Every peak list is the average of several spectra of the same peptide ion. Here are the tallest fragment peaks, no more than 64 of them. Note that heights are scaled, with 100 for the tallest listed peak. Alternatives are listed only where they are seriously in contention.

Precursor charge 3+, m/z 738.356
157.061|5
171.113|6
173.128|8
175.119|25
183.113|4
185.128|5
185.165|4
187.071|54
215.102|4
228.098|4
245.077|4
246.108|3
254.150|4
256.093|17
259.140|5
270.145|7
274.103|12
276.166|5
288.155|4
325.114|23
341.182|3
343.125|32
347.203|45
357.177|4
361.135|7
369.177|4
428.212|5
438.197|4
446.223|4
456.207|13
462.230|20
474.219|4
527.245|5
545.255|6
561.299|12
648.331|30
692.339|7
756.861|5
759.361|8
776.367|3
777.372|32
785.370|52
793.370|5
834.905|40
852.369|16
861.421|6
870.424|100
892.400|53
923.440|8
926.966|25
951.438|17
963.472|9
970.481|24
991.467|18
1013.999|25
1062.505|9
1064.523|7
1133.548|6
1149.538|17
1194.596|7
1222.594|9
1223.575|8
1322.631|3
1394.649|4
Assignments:
* 171.113 = int AV
* 175.119 = y1
* 185.128 = int IA
* 187.071 = b2
* 215.102 = int VD
* 245.077 = int DE
* 246.108 = a3
* 256.093 = b3-H2O
* 259.140 = y2-NH3
* 270.145 = int SSI-H2O
* 274.103 = b3
* 276.166 = y2
* 288.155 = int SSI
* 343.125 = b4-H2O
* 347.203 = y3
* 361.135 = b4
* 446.223 = a5
* 456.207 = b5-H2O
* 462.230 = y4
* 474.219 = b5
* 527.245 = b6-H2O
* 545.255 = b6
* 561.299 = y5
* 648.331 = y6
* 756.861 = y14++
* 759.361 = y7-H2O
* 776.367 = y15-H2O++
* 777.372 = y7
* 785.370 = y15++
* 834.905 = y16++
* 852.369 = b9
* 861.421 = y17-H2O++
* 870.424 = y17++
* 892.400 = y8
* 923.440 = a10
* 926.966 = y18++
* 951.438 = b10
* 970.481 = y19++
* 991.467 = y9
* 1013.999 = y20++
* 1062.505 = y10
* 1064.523 = b11
* 1133.548 = b12-H2O
* 1149.538 = y11
* 1194.596 = a13
* 1222.594 = b13
Top candidate: DASSIAVGEVISAVDESVDATR with a sodium ion in place of a proton (+21.982 Da); the site is not settled
Chance of being right: 0.99
Protein match: HTH-type transcriptional regulator IscR (iscR, P0AGK8); Position in protein: 70-91; Organism: Escherichia coli

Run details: Organism of origin: Escherichia coli. Which fragmentation method? HCD.